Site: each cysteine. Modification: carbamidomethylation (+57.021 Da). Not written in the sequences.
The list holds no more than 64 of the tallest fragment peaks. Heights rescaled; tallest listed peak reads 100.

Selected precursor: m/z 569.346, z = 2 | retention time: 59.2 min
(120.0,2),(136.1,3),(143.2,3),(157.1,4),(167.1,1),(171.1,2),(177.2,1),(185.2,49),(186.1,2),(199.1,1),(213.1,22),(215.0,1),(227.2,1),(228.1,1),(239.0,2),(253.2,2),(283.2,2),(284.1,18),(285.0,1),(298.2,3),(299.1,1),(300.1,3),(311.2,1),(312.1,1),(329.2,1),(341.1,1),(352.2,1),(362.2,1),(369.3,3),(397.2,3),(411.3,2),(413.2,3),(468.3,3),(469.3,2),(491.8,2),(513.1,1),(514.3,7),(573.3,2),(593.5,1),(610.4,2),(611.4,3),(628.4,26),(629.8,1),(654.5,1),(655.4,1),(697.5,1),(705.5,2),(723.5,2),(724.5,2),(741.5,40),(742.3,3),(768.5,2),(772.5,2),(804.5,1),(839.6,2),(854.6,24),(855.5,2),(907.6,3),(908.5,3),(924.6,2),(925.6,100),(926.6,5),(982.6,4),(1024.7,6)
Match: LVALLNTLDR[Label:13C(6)15N(4)] (0.99)
Modifications: a heavy SILAC label on R10 | Chemical formula: C44[13C]6H90N10[15N]4O15 | Intensity explained: 80% | Backbone bonds with an ion: 8 of 9 | Organism: Homo sapiens | Residues whose order the peaks leave open: D9-R10
Annotation: y2+ = 300.1, y3+ = 413.2, y4+ = 514.3, y5+ = 628.4, y6+ = 741.5, y7+ = 854.6, y8+ = 925.6, y9+ = 1024.7, b2+ = 213.1, b3+ = 284.1, b4+ = 397.2, y5-NH3+ = 611.4, y6-NH3+ = 724.5, y8-H2O+ = 907.6, a4+ = 369.3, y1+ or a2+ = 185.2, y6+ iso1 = 742.3, y7+ iso1 = 855.5, y8+ iso1 = 926.6

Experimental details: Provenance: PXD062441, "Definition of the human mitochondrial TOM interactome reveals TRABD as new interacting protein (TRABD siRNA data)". Source organism: Homo sapiens. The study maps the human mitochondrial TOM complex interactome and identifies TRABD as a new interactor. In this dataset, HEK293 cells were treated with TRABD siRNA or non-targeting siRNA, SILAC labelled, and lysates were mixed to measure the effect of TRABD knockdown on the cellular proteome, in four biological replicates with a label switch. Conditions of this sample: strain: HEK293 Flp-In T-REx; material: whole cell lysate; medium: SILAC DMEM high glucose with 10% dialyzed FBS; time: 72 h after siRNA transfection; silac mix: TRABD siRNA versus non-targeting siRNA. The peptides come from proteins digested with trypsin. How were the spectra acquired? On Orbitrap Ascend, using HCD. Fragment masses are of low resolution, good to about 0.5 m/z.